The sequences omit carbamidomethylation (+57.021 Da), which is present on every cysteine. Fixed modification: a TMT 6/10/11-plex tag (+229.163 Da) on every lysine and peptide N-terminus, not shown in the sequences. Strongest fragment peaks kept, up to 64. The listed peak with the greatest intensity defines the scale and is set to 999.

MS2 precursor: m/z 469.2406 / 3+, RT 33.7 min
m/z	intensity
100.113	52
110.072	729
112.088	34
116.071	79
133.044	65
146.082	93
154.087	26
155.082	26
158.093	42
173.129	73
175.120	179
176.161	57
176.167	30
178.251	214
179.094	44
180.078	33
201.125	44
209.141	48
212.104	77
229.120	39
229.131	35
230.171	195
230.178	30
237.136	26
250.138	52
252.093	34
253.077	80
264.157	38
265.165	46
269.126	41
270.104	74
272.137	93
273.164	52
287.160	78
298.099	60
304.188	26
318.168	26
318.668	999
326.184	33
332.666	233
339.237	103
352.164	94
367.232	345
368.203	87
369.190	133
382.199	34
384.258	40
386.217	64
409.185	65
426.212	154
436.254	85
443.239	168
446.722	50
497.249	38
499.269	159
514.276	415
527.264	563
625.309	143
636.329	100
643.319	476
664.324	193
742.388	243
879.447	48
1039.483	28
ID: HCHVEAGPNR, probability 0.99
Mods: only the fixed ones
Formula: C55[13C]4H93N20[15N]O17S
Theoretical neutral mass: 1404.6884 Da
Matched intensity: 68%
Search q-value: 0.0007
Precursor neutral mass: 1404.700 Da
Assigned peaks: 110.072 (imm(H)); 112.088 (imm(R-NH3)); 133.044 (imm(C(cam))); 155.082 (int. GP); 158.093 (y1-NH3); 175.120 (y1); 201.125 (int. VE-CO); 209.141 (int. HV-CO); 212.104 (int. PN); 229.120 (int. VE); 230.171 (intact tag); 237.136 (int. HV); 269.126 (int. GPN); 270.104 (int. CH-CO); 272.137 (y2-NH3); 298.099 (int. CH); 332.666 (b3^2); 339.237 (a1); 367.232 (b1); 369.190 (y3-NH3); 382.199 (b4^2); 386.217 (y3); 426.212 (y4-NH3); 443.239 (y4); 446.722 (b5^2); 497.249 (y5-NH3); 499.269 (a2); 514.276 (y5); 527.264 (b2); 625.309 (y6-H2O); 636.329 (a3); 643.319 (y6); 664.324 (b3); 742.388 (y7); 879.447 (y8); 1039.483 (y9)

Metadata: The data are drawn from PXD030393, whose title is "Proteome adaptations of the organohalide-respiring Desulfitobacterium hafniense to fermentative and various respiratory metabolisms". The sample was taken from Desulfitobacterium hafniense DCB-2. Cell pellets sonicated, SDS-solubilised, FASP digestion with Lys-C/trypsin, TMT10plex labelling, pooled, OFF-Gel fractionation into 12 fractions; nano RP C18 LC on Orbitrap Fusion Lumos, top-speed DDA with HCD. Sample conditions: strain: DCB-2; material: cells; extract: OFF-Gel peptide fraction; fraction: 10. The enzyme used for digestion was trypsin. Acquired on Orbitrap Fusion Lumos with HCD.